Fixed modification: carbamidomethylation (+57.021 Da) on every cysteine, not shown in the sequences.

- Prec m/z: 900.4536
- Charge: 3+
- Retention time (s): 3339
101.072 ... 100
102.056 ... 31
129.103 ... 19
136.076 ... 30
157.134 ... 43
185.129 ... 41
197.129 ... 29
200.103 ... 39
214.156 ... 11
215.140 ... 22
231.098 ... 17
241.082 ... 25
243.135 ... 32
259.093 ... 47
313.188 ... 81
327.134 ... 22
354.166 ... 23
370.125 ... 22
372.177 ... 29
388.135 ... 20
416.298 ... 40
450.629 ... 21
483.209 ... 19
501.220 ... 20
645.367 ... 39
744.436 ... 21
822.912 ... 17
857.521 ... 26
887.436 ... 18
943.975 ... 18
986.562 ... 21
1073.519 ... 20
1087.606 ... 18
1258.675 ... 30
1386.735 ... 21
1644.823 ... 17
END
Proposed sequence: IAQLEEELEEEQGNTELVNDRLK
Match confidence: confident, 99%
Precursor error: +3.4 ppm
Share of listed intensity explained: 85%
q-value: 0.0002
Protein match: Myosin-9 (MYH9, F6X485)
Position in protein: 1752-1774
Stretches of unproven order: I1-A2, L4-E7, G13-N14, N19-D20, R21-K23
Fragment ions:
101.07  Q immonium
102.06  E immonium
129.10  y(1)-H2O+
157.13  a(2)+
185.13  b(2)+
200.10  internal-AQ
215.14  internal-LE-CO
231.10  internal-TE
241.08  internal-EE-H2O
243.14  internal-LE
259.09  internal-EE
313.19  b(3)+
354.17  internal-LEE-H2O
370.13  internal-EEE-H2O
372.18  internal-LEE
388.14  internal-EEE
416.30  y(3)+
501.22  internal-LEEE
645.37  y(5)+
744.44  y(6)+
822.91  y(14)++
857.52  y(7)+
887.44  y(15)++
943.98  y(16)++
986.56  y(8)+
1087.61  y(9)+
1258.68  y(11)+
1386.74  y(12)+
1644.82  y(14)+

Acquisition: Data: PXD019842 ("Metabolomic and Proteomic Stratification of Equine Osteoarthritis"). The sample comes from Equus caballus. Experimental condition: material: synovial fluid; extract: ProteoMiner depleted. For digestion, trypsin was used. Analysis was carried out on Q Exactive.